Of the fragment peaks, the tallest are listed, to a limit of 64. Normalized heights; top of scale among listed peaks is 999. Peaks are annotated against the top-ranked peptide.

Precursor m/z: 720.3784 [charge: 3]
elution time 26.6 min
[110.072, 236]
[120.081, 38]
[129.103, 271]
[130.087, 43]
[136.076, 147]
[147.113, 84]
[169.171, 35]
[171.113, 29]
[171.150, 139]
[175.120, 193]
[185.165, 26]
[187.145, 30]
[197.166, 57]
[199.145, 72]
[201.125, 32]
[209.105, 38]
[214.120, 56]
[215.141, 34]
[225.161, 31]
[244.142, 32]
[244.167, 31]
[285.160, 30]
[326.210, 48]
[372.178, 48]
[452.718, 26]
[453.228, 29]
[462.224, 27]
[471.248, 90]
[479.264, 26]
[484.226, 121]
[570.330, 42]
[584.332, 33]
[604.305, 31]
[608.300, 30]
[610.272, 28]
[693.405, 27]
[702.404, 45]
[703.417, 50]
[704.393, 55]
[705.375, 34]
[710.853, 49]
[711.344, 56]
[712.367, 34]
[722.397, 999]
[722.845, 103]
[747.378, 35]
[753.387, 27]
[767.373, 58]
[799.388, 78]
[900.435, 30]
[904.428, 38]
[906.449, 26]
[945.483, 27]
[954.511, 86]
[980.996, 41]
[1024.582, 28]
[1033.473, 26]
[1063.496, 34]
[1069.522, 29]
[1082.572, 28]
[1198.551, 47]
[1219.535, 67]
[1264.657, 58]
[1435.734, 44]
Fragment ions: 147.11 = y1 | 462.22 = y4 | 753.39 = y6 | 1435.73 = y12 | 945.48 = y17²⁺ | 981.00 = y18²⁺ | 199.15 = b2 | 129.10 = y1-H2O | 130.09 = y1-NH3 | 171.15 = a2 | 136.08 = Y immonium
Peptide call: VVAGPGDKPMINVQYKGEEK
Certainty: 90%
Modifications: none | Elemental formula: C95H155N25O30S | Calculated monoisotopic mass: 2158.1092 Da | Precursor mass error: +1.9 ppm | Bonds covered: 6 of 19 | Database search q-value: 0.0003 | Observed mass: 2158.113 Da | Order taken from the database: G4-K8, P9-Q14, Y15-K16, G17-E19

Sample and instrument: Enzymatic digestion was performed using trypsin. Fragmentation | HCD.